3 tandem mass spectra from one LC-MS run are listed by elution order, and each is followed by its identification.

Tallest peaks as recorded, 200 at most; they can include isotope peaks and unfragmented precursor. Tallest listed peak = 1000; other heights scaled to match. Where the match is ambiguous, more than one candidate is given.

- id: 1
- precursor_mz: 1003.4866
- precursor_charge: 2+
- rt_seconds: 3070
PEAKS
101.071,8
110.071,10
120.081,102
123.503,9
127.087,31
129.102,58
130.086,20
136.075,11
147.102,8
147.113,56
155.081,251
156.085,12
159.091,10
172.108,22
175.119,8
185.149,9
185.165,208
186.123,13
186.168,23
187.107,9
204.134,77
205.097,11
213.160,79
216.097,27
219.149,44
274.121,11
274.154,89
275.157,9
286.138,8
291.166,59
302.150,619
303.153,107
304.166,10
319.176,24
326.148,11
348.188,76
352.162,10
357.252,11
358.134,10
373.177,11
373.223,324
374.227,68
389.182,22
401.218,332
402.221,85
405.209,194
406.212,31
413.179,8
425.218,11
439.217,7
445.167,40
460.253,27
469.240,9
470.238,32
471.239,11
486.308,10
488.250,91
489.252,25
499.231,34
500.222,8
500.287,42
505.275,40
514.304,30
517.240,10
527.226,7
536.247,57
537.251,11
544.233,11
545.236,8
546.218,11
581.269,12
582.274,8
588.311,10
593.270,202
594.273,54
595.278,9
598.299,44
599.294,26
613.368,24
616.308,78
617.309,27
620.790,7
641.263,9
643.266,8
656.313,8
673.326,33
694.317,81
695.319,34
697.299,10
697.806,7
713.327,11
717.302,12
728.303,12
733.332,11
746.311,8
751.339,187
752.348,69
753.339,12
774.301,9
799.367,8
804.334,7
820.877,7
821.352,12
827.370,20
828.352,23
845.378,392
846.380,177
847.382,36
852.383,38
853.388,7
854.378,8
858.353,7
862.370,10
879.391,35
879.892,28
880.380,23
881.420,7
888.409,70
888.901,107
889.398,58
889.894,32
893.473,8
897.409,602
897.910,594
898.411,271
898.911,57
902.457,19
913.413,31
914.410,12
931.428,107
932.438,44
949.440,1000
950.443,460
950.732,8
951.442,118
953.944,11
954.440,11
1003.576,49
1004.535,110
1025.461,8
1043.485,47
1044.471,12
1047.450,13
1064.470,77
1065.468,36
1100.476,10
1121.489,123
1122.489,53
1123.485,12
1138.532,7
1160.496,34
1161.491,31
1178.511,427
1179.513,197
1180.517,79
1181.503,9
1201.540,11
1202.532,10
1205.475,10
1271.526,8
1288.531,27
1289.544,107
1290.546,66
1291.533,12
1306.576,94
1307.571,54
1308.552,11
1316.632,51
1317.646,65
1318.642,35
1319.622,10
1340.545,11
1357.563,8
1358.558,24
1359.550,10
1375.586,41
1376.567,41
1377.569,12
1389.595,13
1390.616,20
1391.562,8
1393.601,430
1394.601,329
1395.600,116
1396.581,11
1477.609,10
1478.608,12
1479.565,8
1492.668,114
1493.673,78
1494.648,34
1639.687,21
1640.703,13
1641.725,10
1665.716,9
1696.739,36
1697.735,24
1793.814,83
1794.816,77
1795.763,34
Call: VIPGFVSQGGDPTGTGMGGSGK, near certain
Molecular formula: C85H136N24O30S
Error: +0.6 ppm
Labelled peaks:
y11: 949.440
int. PGF: 302.150
y20²⁺: 897.409
y20²⁺ 13C: 897.910
y11 13C: 950.443
y16: 1393.601
y14: 1178.511
int. PGFV: 401.218
y16 13C: 1394.601
y20²⁺ 13C2: 898.411
int. PG: 155.081
a2: 185.165
y7: 593.270
y14 13C: 1179.513
y5: 405.209
y9: 751.339
y13: 1121.489
y11 13C2: 951.442
y16 13C2: 1395.600
y17: 1492.668
y20-NH3²⁺: 888.901
int. PGF 13C: 303.153
y11-H2O: 931.428
y15-NH3: 1289.544
Imm-F: 120.081
y15: 1306.576
int. PGFVS: 488.250
int. PGFV 13C: 402.221
y20: 1793.814
y8: 694.317
b2: 213.160
y14 13C2: 1180.517
y17 13C: 1493.673
int. PGFVSQ: 616.308
y20 13C: 1794.816
y2: 204.134
y12: 1064.470
y4: 348.188
y20-H2O²⁺: 888.409
y9 13C: 752.348
y15-NH3 13C: 1290.546
y3: 291.166
y1-H2O: 129.102
y20-NH3²⁺ 13C: 889.398
y6: 536.247
y20²⁺ 13C3: 898.911
y1: 147.113
y7 13C: 594.273
y15 13C: 1307.571
y13 13C: 1122.489
y11-H2O 13C: 932.438
y16-NH3: 1376.567
y16-H2O: 1375.586
y10: 852.383
y12 13C: 1065.468
y14-H2O: 1160.496
y8 13C: 695.319
y20-NH3²⁺ 13C2: 889.894
int. PG-CO: 127.087
y5 13C: 406.212
y14-H2O 13C: 1161.491
b5: 514.304
int. SQ: 216.097
int. PGFVSQ 13C: 617.309
int. PGFVS 13C: 489.252
b6: 613.368
a2 13C: 186.168
y1-NH3: 130.086
y2-H2O: 186.123
int. PG 13C: 156.085
y16-NH3 13C: 1377.569
y13 13C2: 1123.485
y21²⁺: 953.944
y6 13C: 537.251
y9-H2O: 733.332
int. GF: 205.097
y21²⁺ 13C: 954.440
y16²⁺: 697.299
int. QGGD: 358.134
a5: 486.308
int. GFV: 304.166
y7 13C2: 595.278
y2-NH3: 187.107
int. PTGTGM: 545.236
Imm-Q: 101.071
y16²⁺ 13C: 697.806
y10 13C: 853.388

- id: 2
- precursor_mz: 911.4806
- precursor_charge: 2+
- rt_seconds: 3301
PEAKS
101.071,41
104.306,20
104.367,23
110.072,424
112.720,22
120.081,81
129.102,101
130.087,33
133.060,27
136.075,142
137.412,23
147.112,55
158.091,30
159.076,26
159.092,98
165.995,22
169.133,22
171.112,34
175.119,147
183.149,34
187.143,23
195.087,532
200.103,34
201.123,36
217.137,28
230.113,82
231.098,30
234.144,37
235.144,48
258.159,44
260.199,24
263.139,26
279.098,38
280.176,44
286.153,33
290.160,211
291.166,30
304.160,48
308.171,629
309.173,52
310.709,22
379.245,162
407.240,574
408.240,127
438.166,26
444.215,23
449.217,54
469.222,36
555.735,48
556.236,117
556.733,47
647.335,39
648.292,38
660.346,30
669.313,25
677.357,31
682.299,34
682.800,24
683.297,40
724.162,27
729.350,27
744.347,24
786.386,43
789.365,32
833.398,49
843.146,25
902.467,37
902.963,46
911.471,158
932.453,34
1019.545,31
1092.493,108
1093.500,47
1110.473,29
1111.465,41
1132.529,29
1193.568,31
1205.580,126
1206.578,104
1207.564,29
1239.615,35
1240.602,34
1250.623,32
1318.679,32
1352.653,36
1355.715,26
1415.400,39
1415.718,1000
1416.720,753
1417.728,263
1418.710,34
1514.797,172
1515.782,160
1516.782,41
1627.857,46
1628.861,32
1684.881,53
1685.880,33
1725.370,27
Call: HGIVPIIC[Carbamidomethyl]VGETLEER, near certain
Molecular formula: C79H132N22O25S
Error: +0.6 ppm
From protein: Triosephosphate isomerase (tpiA, A0AAP7NA39)
Organism: Bacillus amyloliquefaciens
Labelled peaks:
y12: 1415.718
y12 13C: 1416.720
b3: 308.171
b4: 407.240
b2: 195.087
Imm-H: 110.072
y12 13C2: 1417.728
b3-H2O: 290.160
y13: 1514.797
a4: 379.245
precursor²⁺: 911.471
y1: 175.119
b4 13C: 408.240
y10: 1205.580
y9: 1092.493
y10 13C: 1206.578
y15: 1684.881
b3 13C: 309.173
y7: 833.398
y2: 304.160
y9 13C: 1093.500
y14: 1627.857
precursor-NH3²⁺: 902.963
a3: 280.176
y5: 647.335
precursor-H2O²⁺: 902.467
int. GI: 171.112
y15 13C: 1685.880
y2-H2O: 286.153
y14 13C: 1628.861
y1-NH3: 158.091
b3-H2O 13C: 291.166
int. ET: 231.098

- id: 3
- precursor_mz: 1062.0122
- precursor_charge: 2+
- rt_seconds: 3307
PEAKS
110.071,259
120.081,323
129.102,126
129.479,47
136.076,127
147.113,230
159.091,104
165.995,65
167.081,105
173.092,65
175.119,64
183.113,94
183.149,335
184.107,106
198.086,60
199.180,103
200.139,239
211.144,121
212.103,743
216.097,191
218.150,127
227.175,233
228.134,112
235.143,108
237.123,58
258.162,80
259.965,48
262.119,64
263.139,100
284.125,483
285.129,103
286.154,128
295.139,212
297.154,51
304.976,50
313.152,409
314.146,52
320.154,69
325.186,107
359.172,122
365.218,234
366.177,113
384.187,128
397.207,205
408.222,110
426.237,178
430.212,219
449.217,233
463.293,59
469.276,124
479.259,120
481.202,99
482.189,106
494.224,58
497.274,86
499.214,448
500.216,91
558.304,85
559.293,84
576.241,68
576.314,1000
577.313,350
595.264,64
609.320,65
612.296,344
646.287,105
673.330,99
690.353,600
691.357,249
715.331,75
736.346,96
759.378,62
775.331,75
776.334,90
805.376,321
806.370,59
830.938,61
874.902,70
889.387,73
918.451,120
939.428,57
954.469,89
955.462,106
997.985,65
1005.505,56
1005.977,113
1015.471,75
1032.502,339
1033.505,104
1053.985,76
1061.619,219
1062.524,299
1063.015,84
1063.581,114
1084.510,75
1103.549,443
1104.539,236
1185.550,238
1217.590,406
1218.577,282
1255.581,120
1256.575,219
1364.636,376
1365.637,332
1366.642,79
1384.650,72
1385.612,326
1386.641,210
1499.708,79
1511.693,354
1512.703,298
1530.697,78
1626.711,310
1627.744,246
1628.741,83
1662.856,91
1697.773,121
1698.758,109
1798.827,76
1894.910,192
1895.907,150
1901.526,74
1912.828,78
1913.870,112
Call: LPNTADFFNANLDNPNFAK, near certain
Molecular formula: C96H139N25O30
Error: -1.0 ppm
Labelled peaks:
y5: 576.314
y6: 690.353
int. PNTAD: 499.214
y10: 1103.549
int. PNT: 313.152
y11: 1217.590
y12: 1364.636
y5 13C: 577.313
b6: 612.296
y9: 1032.502
a2: 183.149
y12 13C: 1365.637
Imm-F: 120.081
y7: 805.376
y6 13C: 691.357
b15-NH3: 1627.744
y2-H2O: 200.139
y3: 365.218
y1: 147.113
int. PNT-H2O: 295.139
b4: 426.237
int. PNTA: 384.187
y2: 218.150
y1-H2O: 129.102
a5: 469.276
int. PNF: 359.172
b2: 211.144
y15: 1697.773
y8: 918.451
y4: 479.259
b4-H2O: 408.222
b3: 325.186
y9 13C: 1033.505
y6-NH3: 673.330
int. PNTAD 13C: 500.216
b5: 497.274
y5-NH3: 559.293
b15-NH3 13C: 1628.741
y12 13C2: 1366.642
b14-NH3: 1530.697
y16: 1798.827
y9-NH3: 1015.471
b6-NH3: 595.264
b7: 759.378

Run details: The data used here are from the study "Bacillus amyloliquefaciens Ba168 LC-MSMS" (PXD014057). The analysed material came from Bacillus amyloliquefaciens. Conditions of this sample: strain: Ba168 (CGMCC 6462); material: culture supernatant proteins; medium: inorganic nitrogen medium (glucose, ammonium sulfate); time: 72 h; extract: ammonium sulfate precipitate, tryptic digest. Proteins were digested with trypsin. The peptides were measured on Q Exactive.